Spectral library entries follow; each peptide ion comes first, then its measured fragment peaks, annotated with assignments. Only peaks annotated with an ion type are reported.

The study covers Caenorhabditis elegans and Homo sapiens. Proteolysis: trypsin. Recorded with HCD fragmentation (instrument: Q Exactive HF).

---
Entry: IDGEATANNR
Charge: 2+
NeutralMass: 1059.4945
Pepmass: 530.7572
m_z: [74.0607, 84.0450, 86.0971, 87.0558, 88.0399, 102.0556, 112.0872, 158.0928, 175.1193, 201.1236, 226.1187, 229.1178, 244.1291, 258.1082, 258.1456, 286.1390, 302.0974, 403.2020, 474.2441, 575.2902, 646.3270, 832.3948, 947.4214]
ab: [71, 108, 999, 62, 42, 222, 59, 103, 441, 235, 220, 219, 163, 107, 54, 139, 41, 48, 119, 202, 353, 269, 226]
assignment: ["T immonium", "E-H2O immonium", "L/I immonium", "N immonium", "D immonium", "E immonium", "R-NH3 immonium", "y1-NH3", "y1", "a2", "internal ATA-H2O", "b2", "internal ATA", "internal GEA", "a3", "b3", "internal DGE", "y3", "y4", "y5", "y6", "y8", "y9"]
Chance of being right: 0.99

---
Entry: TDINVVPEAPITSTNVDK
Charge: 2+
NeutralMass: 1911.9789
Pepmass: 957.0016
m_z: [147.1129, 217.0815, 282.1812, 298.1404, 313.1870, 315.1671, 327.2036, 330.1659, 343.1609, 397.2083, 427.1848, 430.1910, 442.2283, 444.2097, 475.2502, 525.2704, 526.2516, 543.2787, 576.2986, 614.3140, 625.3221, 642.3386, 663.3265, 764.3781, 974.5175, 1045.5593, 1174.5823, 1271.6477, 1370.7080]
ab: [74, 104, 46, 109, 111, 41, 142, 87, 75, 57, 40, 144, 50, 309, 32, 73, 123, 410, 44, 34, 42, 85, 80, 125, 221, 130, 36, 999, 185]
assignment: ["y1", "b2", "internal API", "internal PEA", "internal NVV", "internal TNV", "internal INV", "b3", "internal DIN", "internal VPEA", "b4-NH3", "internal TNVD", "internal DINV", "b4", "y4", "b5-H2O", "b5-NH3", "b5", "y5", "internal PITSTN", "b6-NH3", "b6", "y6", "y7", "y9", "y10", "y11", "y12", "y13"]
Chance of being right: 0.99